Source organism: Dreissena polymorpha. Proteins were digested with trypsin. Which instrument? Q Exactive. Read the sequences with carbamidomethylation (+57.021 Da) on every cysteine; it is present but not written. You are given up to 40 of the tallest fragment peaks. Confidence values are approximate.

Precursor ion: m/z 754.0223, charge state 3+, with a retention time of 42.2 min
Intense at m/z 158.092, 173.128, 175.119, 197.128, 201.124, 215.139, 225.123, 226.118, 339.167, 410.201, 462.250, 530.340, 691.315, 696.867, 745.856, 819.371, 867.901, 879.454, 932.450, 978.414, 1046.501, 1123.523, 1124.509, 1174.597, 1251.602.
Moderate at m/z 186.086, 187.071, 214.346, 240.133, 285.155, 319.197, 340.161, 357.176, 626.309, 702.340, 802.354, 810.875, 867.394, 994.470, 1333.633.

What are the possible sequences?
EINAVNSENDKNLQNDTWR (0.99)

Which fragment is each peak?
215.14  a2
339.17  b3-H2O
175.12  y1
1046.50  y8
819.37  y6
462.25  y3
932.45  y7
410.20  b4-H2O
867.90  y14++ iso1
691.32  y5
1174.60  y9
225.12  b2-H2O
158.09  y1-NH3
867.39  y14++
186.09  int(NA)
802.35  y6-NH3
285.16  int(NAV)
702.34  y11++
357.18  b3

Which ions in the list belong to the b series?
b3.

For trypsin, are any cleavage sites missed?
1, after K11.

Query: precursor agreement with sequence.
m/z calculated: 754.0245. Resulting error: -2.9 ppm.